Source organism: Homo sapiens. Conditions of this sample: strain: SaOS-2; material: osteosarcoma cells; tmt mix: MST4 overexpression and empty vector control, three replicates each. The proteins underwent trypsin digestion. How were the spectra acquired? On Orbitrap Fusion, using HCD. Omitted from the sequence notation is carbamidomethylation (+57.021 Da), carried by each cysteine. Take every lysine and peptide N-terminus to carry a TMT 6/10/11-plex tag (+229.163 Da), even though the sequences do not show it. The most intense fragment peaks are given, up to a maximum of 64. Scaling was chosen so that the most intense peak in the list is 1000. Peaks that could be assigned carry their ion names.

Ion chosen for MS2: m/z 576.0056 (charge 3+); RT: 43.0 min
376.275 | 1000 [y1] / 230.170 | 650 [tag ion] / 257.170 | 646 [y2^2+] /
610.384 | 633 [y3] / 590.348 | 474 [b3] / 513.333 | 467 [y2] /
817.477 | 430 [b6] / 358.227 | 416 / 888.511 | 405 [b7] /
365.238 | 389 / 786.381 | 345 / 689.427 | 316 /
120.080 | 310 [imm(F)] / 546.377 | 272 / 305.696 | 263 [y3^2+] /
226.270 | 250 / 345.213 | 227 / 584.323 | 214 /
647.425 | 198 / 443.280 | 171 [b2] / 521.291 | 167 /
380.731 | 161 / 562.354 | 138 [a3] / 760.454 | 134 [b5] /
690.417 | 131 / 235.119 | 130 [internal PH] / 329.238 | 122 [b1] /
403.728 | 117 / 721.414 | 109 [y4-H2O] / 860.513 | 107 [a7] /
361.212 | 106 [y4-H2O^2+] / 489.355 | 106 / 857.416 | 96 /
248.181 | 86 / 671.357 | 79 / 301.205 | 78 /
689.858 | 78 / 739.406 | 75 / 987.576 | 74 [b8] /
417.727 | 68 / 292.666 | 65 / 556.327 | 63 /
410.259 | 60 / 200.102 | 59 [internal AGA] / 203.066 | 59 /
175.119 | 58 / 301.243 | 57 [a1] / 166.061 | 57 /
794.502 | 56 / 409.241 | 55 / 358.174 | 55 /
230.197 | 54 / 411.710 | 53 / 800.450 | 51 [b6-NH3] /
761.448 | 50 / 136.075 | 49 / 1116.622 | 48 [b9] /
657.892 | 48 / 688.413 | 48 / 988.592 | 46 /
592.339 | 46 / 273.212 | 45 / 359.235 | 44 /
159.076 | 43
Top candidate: VNFVAGAVEPHK (0.99)
Formula: C74[13C]8H130N18[15N]2O20 | Precursor mass error: -1.7 ppm | Bond coverage: 10 of 11 | Organism: Homo sapiens | Neutral mass: 1724.995 Da | Order not shown by the fragments: V4-A5